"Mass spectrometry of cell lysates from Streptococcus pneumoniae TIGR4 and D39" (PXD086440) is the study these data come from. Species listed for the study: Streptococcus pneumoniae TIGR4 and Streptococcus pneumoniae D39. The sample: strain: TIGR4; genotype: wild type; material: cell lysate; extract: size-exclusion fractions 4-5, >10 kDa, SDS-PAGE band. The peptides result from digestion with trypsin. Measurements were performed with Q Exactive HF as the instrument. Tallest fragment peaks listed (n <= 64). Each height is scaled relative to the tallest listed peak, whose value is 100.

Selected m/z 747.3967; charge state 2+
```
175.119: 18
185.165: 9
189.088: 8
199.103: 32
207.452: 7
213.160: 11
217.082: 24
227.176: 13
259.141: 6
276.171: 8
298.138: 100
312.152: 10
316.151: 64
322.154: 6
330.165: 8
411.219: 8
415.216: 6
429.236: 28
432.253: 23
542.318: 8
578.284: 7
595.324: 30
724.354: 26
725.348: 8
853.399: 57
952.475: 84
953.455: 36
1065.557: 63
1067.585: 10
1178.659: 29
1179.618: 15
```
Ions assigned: {"175.119": "y1", "276.171": "y2", "432.253": "y4", "595.324": "y5", "724.354": "y6", "853.399": "y7", "952.475": "y8", "1065.557": "y9", "1178.659": "y10", "217.082": "b2", "316.151": "b3", "429.236": "b4", "542.318": "b5", "259.141": "y2-NH3", "578.284": "y5-NH3", "298.138": "b3-H2O", "411.219": "b4-H2O", "189.088": "a2", "185.165": "internal-VL-CO", "213.160": "internal-VL", "227.176": "internal-LL"}
Peptide call: DTVLLVEEYGVTR (almost certain)
PTMs: none
Elemental formula: C66H108N16O23
Theoretical neutral mass: 1492.7773 Da
Precursor error: +1.0 ppm
Explained intensity: 82%
Bonds covered: 10 of 12
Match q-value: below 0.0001
Organism: Streptococcus pneumoniae
Precursor neutral mass: 1492.779 Da
Stretches of unproven order: D1-T2, G10-V11